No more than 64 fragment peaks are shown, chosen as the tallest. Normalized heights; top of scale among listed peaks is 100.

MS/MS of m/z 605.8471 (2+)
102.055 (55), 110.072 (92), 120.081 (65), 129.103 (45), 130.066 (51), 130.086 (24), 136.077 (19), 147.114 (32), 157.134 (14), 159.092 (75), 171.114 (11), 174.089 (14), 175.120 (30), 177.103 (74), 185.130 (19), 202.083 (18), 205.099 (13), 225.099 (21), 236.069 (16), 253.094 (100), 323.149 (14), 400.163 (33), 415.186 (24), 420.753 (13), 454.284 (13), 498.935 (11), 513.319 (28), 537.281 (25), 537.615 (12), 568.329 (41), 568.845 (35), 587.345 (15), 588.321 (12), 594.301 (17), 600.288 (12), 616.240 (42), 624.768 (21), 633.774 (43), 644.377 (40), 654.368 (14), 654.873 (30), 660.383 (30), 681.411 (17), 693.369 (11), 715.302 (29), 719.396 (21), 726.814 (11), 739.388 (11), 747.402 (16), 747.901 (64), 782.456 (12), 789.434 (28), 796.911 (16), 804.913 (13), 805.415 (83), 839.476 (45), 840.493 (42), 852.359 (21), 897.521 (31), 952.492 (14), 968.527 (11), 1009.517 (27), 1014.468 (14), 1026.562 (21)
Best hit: LAEGPVGGELLR
Posterior probability: 90%
Modified residues: none; Elemental formula: C53H91N15O17; Monoisotopic mass: 1209.6717 Da; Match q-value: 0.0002; Protein: Carbamoyl phosphate synthase large chain (carB, A0A8S0X3P5); Residues: 472-483
Peak annotations: 175.120 = y1 +R | 644.377 = y6 | 840.493 = y8 +PV | 420.753 = y8 2+ | 897.521 = y9 +G | 1026.562 = y10 +E | 185.130 = b2 +LA | 157.134 = a2 | 102.055 = imm E
Probable second peptide in the scan: DHFTDVHPTTDWEGTINHAVK/4 at m/z 605.79, with 147.114 = y1 | 253.094 = b2 | 400.163 = b3 | 616.240 = b5 | 681.411 = y6 | 782.456 = y7 | 839.476 = y8 | 968.527 = y9

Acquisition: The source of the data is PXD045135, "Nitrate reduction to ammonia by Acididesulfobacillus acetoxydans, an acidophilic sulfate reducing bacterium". Taxonomy: Acididesulfobacillus acetoxydans. Recorded for this sample: strain: DSM 29876; material: cells; medium: anoxic basal medium with glycerol and yeast extract; time: mid-exponential phase; treatment: nitrate as electron acceptor (20 mM nitrate). Protease for the digest: trypsin. For these measurements the instrument was Orbitrap Exploris 480 and fragmentation was done by HCD.